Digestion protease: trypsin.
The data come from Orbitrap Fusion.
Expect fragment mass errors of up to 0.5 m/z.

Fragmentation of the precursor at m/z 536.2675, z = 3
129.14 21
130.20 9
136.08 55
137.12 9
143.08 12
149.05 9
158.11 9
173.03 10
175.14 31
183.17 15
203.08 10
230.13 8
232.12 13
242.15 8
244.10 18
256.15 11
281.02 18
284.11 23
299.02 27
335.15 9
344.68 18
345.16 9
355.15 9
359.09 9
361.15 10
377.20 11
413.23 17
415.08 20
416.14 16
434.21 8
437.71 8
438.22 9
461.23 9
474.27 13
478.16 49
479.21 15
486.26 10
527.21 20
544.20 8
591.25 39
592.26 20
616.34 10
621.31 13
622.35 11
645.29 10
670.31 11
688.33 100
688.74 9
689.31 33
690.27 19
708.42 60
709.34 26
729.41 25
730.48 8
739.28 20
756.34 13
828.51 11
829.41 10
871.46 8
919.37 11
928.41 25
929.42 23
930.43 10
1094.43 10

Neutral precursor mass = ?
1605.781 Da, obtained as 3 × (m/z − 1.00728).

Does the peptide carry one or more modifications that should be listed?
The answer is no.

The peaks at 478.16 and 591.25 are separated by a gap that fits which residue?
The difference is 113.09, which corresponds to leucine or isoleucine (L/I), residue mass 113.08.

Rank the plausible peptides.
1. TKPWENYPLTSDR [0.99]

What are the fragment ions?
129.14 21 ?
130.20 9 ?
136.08 55 imm Y
137.12 9 ?
143.08 12 ?
149.05 9 ?
158.11 9 y(1)-17
173.03 10 ?
175.14 31 y(1)
183.17 15 ?
203.08 10 ?
230.13 8 b(2)
232.12 13 ?
242.15 8 ?
244.10 18 ?
256.15 11 ?
281.02 18 ?
284.11 23 ?
299.02 27 ?
335.15 9 ?
344.68 18 y(6)^2+
345.16 9 ?
355.15 9 ?
359.09 9 y(3)-18
361.15 10 ?
377.20 11 y(3)
413.23 17 ?
415.08 20 ?
416.14 16 ?
434.21 8 ?
437.71 8 ?
438.22 9 ?
461.23 9 y(4)-17
474.27 13 ?
478.16 49 y(4)
479.21 15 y(4) isotope
486.26 10 ?
527.21 20 ?
544.20 8 ?
591.25 39 y(5)
592.26 20 y(5) isotope
616.34 10 ?
621.31 13 ?
622.35 11 ?
645.29 10 ?
670.31 11 ?
688.33 100 y(6)
688.74 9 ?
689.31 33 ?
690.27 19 ?
708.42 60 ?
709.34 26 ?
729.41 25 ?
730.48 8 ?
739.28 20 ?
756.34 13 b(6)
828.51 11 ?
829.41 10 ?
871.46 8 ?
919.37 11 b(7)
928.41 25 ?
929.42 23 ?
930.43 10 ?
1094.43 10 y(9)